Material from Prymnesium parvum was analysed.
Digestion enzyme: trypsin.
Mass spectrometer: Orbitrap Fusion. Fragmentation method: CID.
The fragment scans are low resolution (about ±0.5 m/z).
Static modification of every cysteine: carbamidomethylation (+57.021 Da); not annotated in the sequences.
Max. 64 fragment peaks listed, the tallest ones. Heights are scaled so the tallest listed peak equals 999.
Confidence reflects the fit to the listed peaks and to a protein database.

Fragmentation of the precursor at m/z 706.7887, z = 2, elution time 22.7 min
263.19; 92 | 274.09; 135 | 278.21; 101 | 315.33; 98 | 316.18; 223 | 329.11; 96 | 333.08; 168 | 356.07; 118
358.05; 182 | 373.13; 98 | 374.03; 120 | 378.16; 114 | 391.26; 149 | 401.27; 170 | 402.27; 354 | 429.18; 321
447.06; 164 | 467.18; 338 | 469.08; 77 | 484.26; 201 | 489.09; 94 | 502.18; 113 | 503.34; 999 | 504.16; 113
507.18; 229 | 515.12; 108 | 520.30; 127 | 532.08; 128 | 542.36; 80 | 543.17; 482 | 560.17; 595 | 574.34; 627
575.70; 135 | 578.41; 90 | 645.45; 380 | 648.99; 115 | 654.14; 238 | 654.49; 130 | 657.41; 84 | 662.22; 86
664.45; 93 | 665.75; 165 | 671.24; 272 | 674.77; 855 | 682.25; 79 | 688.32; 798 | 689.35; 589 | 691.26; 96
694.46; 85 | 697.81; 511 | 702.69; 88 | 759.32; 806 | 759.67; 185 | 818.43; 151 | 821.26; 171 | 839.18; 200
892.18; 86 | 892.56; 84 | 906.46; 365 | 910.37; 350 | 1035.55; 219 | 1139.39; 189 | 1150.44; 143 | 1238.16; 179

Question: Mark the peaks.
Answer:
274.09	y2 +VR
402.27	y3 +Q
503.34	y4 +T
574.34	y5 +A
645.45	y6 +A
759.32	y8 +GG
906.46	y9 +M[+15.9949]
1035.55	y10 +E
1150.44	y11 +D
263.19	b2 +M[+15.9949]D
378.16	b3 +D
507.18	b4 +E
654.14	b5 +M[+15.9949]
839.18	b8 +GGA
910.37	b9 +A
1139.39	b11 +TQ
489.09	b4-H2O
821.26	b8-H2O
697.81	parent-H2O²⁺
504.16	y4 iso1

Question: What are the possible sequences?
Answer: {"M[+15.9949]DDEM[+15.9949]GGAATQVR": 0.99}

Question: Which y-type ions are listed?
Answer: y2, y3, y4, y5, y6, y8, y9, y10 and y11.

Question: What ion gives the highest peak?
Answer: m/z 503.34 is identified as y4, representing the last 4 residues (TQVR), charge 1+.